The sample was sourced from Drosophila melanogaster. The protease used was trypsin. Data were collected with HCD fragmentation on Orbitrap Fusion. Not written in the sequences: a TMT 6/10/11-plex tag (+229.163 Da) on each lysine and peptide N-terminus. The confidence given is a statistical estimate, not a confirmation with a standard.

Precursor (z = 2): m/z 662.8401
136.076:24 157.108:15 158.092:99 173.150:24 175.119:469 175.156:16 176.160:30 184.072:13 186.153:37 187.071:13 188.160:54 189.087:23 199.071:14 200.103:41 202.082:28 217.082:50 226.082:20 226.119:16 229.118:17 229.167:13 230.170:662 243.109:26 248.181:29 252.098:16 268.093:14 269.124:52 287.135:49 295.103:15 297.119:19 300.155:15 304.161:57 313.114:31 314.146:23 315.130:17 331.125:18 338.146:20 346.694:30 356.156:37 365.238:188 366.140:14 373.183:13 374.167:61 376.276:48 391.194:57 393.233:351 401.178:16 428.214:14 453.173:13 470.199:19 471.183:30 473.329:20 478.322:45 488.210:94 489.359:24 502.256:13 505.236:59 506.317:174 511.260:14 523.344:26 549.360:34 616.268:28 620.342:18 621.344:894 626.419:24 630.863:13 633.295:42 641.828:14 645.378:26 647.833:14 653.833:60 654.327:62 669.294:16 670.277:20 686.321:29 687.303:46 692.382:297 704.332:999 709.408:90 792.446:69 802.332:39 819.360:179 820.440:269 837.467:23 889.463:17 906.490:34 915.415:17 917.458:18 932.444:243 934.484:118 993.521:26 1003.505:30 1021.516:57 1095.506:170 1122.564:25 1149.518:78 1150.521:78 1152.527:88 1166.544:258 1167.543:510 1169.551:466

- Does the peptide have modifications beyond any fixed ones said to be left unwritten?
  Negative.

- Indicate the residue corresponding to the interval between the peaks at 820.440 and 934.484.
  A difference of 114.044 is observed; it matches asparagine (N), residue mass 114.043.

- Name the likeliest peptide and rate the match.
  YLDAQNSER (0.99)

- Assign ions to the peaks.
  136.076 imm. Y
157.108 y1-H2O
158.092 y1-NH3
175.119 y1
184.072 NS-H2O internal
187.071 DA internal
189.087 SE-CO internal
199.071 SE-H2O internal
200.103 AQ internal
202.082 NS internal
217.082 SE internal
229.118 LD internal
230.170 whole tag
243.109 QN internal
287.135 y2-NH3
300.155 LDA internal
304.161 y2
313.114 NSE-H2O internal
314.146 AQN internal
315.130 DAQ internal
331.125 NSE internal
365.238 a1
373.183 y3-H2O
374.167 y3-NH3
391.194 y3
393.233 b1
401.178 y7-H2O(2+)
428.214 LDAQ internal
478.322 a2
488.210 y4-NH3
505.236 y4
506.317 b2
616.268 y5-NH3
621.344 b3
633.295 y5
653.833 parent-H2O(2+)
654.327 parent-NH3(2+)
686.321 y6-H2O
687.303 y6-NH3
692.382 b4
704.332 y6
792.446 a5
802.332 y7-NH3
819.360 y7
820.440 b5
906.490 a6
915.415 y8-NH3
917.458 b6-NH3
932.444 y8
934.484 b6
993.521 a7
1003.505 b7-H2O
1021.516 b7

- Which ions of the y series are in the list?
  y1, y2, y3, y4, y5, y6, y7 and y8.

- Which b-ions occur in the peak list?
  b1, b2, b3, b4, b5, b6 and b7.